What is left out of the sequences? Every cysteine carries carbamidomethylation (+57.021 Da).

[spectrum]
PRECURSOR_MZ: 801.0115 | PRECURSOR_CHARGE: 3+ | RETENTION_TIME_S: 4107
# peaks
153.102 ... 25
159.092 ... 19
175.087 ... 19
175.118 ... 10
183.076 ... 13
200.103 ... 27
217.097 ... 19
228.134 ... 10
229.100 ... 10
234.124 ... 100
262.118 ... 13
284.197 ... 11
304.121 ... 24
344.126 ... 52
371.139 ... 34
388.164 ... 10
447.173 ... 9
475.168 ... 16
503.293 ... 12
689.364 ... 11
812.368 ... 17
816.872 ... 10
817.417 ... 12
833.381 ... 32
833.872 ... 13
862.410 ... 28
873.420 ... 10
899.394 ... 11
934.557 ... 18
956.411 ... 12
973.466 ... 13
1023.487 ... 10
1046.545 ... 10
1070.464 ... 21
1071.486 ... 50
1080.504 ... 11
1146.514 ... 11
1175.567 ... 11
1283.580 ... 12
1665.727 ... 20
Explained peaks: 159.092 (immonium W) | 234.124 (a2) | 262.118 (b2) | 344.126 (int(PMD)) | 475.168 (int(PMDM)) | 503.293 (y4) | 689.364 (y5) | 817.417 (y6) | 833.381 (y13²⁺) | 956.411 (y15²⁺) | 1046.545 (y8) | 1070.464 (y17²⁺) | 1175.567 (y9) | 1665.727 (y13)
Peptide call: NFPMDMPDDYETQQWAERK
Posterior probability: 90%
Close rivals: none close
Modified residues: none | Chemical formula: C104H149N27O35S2 | Theoretical neutral mass: 2400.0151 Da | Mass error: -1.0 ppm | Explained intensity: 44% | Bond coverage: 8 of 18 | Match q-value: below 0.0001 | Protein: Secretogranin-2 (SCG2, P20616) | Taxon: Bos taurus | Residues the ladder does not order: N1-F2, P3-M4, D5-M6, P7-Y10, T12-Q13, A16-K19

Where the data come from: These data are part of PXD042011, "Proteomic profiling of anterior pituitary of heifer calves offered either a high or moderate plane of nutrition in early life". The sample is from Bos taurus. The study asks how an enhanced plane of nutrition in early life affects the anterior pituitary proteome of heifer calves. Calves were fed a high or moderate plane of nutrition from 3 to 21 weeks of age. Anterior pituitary tissue was then harvested for label-free proteomics. Conditions of this sample: material: anterior pituitary; time: 21 weeks of age. The digestion used trypsin. Instrument used: Q Exactive HF. Fragmentation used: HCD.